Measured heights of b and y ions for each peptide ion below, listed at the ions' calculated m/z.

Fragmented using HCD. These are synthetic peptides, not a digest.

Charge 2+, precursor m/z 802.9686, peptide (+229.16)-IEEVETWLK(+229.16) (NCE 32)
MZ = 343.25; i = 9999; id = b1
MZ = 376.28; i = 9999; id = y1
MZ = 601.34; i = 7499; id = b3
MZ = 829.45; i = 7499; id = b5
MZ = 1262.68; i = 7499; id = y8
MZ = 472.30; i = 5000; id = b2
MZ = 489.36; i = 5000; id = y2
MZ = 675.44; i = 5000; id = y3
MZ = 700.41; i = 5000; id = b4
MZ = 776.49; i = 5000; id = y4
MZ = 905.53; i = 5000; id = y5
MZ = 930.50; i = 5000; id = b6
MZ = 1004.60; i = 5000; id = y6
MZ = 1116.58; i = 2500; id = b7
MZ = 1133.64; i = 2500; id = y7
MZ = 1229.66; i = 2500; id = b8

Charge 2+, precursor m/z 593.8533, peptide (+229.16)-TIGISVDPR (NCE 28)
MZ = 272.17; i = 9999; id = y2
MZ = 915.53; i = 4899; id = b7
MZ = 175.12; i = 300; id = y1
MZ = 331.22; i = 200; id = b1
MZ = 444.30; i = 200; id = b2
MZ = 614.41; i = 200; id = b4
MZ = 501.32; i = 100; id = b3
MZ = 701.44; i = 100; id = b5

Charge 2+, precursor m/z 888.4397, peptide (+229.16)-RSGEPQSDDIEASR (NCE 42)
MZ = 601.29; i = 9999; id = b9++
MZ = 575.31; i = 7900; id = y5
MZ = 175.12; i = 5297; id = y1
MZ = 333.19; i = 4799; id = y3
MZ = 690.34; i = 3899; id = y6
MZ = 659.37; i = 3798; id = b4
MZ = 1201.56; i = 2600; id = b9
MZ = 1117.51; i = 2500; id = y10
MZ = 386.27; i = 2099; id = b1
MZ = 543.77; i = 1899; id = b8++
MZ = 1086.54; i = 1600; id = b8
MZ = 722.35; i = 1400; id = b11++
MZ = 262.15; i = 1000; id = y2
MZ = 462.23; i = 800; id = y4
MZ = 530.32; i = 700; id = b3
MZ = 657.83; i = 600; id = b10++
MZ = 892.40; i = 500; id = y8
MZ = 1390.61; i = 500; id = y13
MZ = 801.38; i = 400; id = b13++
MZ = 473.30; i = 300; id = b2
MZ = 756.42; i = 300; id = b5
MZ = 805.37; i = 300; id = y7
MZ = 884.48; i = 300; id = b6
MZ = 1303.58; i = 300; id = y12
MZ = 1443.69; i = 300; id = b11
MZ = 757.87; i = 200; id = b12++
MZ = 403.19; i = 100; id = y7++
MZ = 486.26; i = 100; id = b7++
MZ = 971.51; i = 100; id = b7